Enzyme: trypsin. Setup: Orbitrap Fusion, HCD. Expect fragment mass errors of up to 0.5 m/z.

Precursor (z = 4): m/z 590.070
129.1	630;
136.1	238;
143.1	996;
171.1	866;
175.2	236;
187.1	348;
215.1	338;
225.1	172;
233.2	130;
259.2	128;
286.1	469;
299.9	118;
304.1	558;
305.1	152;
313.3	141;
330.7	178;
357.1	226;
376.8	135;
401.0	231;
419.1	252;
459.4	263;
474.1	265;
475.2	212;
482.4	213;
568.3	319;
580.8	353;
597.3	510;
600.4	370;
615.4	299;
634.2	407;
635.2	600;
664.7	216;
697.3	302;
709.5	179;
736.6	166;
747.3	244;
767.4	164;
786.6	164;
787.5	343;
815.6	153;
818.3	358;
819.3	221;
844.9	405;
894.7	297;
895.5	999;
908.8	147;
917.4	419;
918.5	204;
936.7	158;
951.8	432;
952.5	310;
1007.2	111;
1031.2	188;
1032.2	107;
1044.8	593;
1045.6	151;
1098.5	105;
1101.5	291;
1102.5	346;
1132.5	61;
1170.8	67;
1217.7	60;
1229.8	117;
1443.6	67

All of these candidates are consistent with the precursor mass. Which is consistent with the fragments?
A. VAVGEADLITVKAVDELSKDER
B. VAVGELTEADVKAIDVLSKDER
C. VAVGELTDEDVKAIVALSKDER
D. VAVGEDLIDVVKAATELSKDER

Final answer: C, VAVGELTDEDVKAIVALSKDER. Number of matched b and y ions: 9 for A, 11 for B, 21 for C and 9 for D.

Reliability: high
Labelled peaks: 143.1 (a2), 171.1 (b2), 286.1 (y2-18), 304.1 (y2), 419.1 (y3), 459.4 (y8^2+), 597.3 (y16^3+), 615.4 (y11^2+), 634.2 (y5), 664.7 (y12^2+ or b13^2+), 747.3 (y6), 767.4 (b8-18), 818.3 (y7), 819.3 (y7 isotope), 844.9 (y15^2+), 917.4 (y8), 918.5 (y8 isotope), 951.8 (y17^2+), 1007.2 (y18-18^2+), 1044.8 (y19^2+), 1101.5 (y10), 1443.6 (y13)